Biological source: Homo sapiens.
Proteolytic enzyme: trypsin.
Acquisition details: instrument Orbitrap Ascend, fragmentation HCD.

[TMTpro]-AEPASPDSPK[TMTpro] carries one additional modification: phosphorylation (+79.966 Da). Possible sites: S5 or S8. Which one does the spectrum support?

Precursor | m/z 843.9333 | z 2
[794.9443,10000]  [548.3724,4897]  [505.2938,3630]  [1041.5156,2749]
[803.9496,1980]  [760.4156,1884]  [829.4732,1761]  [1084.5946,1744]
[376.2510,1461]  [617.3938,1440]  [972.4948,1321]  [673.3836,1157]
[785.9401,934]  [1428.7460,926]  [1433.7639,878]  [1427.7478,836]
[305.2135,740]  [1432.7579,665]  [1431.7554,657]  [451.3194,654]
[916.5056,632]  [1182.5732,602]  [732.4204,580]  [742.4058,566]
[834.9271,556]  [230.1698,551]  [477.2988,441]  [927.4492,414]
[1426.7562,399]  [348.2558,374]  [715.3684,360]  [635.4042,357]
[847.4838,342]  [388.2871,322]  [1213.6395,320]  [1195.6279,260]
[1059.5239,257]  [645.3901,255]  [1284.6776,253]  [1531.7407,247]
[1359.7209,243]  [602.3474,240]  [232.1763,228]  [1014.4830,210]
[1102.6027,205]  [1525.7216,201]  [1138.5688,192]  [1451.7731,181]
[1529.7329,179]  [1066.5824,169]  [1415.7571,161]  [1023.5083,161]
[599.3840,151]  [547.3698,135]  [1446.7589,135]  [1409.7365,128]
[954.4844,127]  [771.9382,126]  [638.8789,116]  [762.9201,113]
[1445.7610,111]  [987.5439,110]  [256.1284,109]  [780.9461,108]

The site is S8, and the peptide is written [TMTpro]-AEPASPDS[Phospho]PK[TMTpro]. Ion(s) b5 at 760.4156, y5 at 927.4492 and b7 at 972.4948: match for S8, no match for S5.

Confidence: confident
Annotation: 256.13 internal-PAS, 305.21 intact tag, 348.26 a1, 376.25 b1, 451.32 y1, 477.30 a2, 505.29 b2, 548.37 y2, 602.35 b3, 617.39 y3-98, 645.39 a4, 673.38 b4, 715.37 y3, 732.42 y4-98, 742.41 b5-18, 760.42 b5, 794.94 precursor-98^2, 829.47 y5-98, 834.93 precursor-18^2, 916.51 y6-98, 927.45 y5, 954.48 b7-18, 972.49 b7, 987.54 y7-98, 1014.48 y6, 1041.52 b8-98, 1084.59 y8-98, 1138.57 b9-98, 1182.57 y8, 1213.64 y9-98